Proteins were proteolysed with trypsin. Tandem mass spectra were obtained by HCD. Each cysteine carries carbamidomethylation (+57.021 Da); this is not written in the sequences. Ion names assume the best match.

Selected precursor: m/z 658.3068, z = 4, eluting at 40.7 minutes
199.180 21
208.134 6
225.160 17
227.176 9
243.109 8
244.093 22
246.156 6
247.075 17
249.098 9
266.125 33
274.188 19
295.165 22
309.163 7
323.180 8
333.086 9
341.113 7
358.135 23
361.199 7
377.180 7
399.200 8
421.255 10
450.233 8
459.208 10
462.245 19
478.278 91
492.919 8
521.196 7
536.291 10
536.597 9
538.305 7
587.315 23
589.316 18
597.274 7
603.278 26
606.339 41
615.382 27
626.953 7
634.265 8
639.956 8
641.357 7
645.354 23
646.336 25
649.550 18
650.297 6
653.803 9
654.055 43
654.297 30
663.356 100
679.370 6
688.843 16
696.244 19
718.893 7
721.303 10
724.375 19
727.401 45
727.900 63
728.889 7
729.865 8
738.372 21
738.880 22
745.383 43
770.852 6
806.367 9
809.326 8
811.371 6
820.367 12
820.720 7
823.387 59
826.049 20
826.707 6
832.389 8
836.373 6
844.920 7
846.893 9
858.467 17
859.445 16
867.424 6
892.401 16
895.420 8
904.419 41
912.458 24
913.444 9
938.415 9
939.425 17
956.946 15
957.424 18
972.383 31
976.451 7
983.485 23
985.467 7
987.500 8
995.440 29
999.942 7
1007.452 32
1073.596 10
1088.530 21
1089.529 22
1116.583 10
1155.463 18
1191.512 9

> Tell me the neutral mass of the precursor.
That works out to 2629.198 Da: (m/z − 1.00728) × 4.

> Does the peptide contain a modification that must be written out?
No.

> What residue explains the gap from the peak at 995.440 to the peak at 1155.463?
The match is cysteine (C) with carbamidomethylation: gap 160.023, residue mass 160.031.

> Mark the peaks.
y2: 274.19
y3: 421.26
y4: 478.28
y5: 606.34
y6: 663.36
y7: 823.39
y8: 938.42
y9: 995.44
y10: 1155.46
y15 2+: 892.40
y17 2+: 1007.45
b2: 266.13
b5 2+: 309.16
b8: 976.45
b11 2+: 688.84
b12 2+: 738.37
b14 2+: 846.89
b15 2+: 904.42
b15 3+: 603.28
y5-NH3: 589.32
y6-NH3: 646.34
y7-NH3: 806.37
b2-NH3: 249.10
b3-H2O: 361.20
b4-H2O: 462.25
b12-NH3 2+: 729.87
b15-H2O 2+: 895.42
parent-H2O 4+: 653.80
parent-NH3 4+: 654.06
internal GQG: 243.11
internal CGD: 333.09
b12 2+ isotope: 738.88

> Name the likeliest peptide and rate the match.
HQLTHTEERPFVCGDCGQGFVR, 99%

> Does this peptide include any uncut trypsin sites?
No.

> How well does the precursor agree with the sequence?
We calculate m/z 658.3051, so the error is +2.5 ppm.

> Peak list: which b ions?
b2, b5, b8, b11, b12, b14 and b15.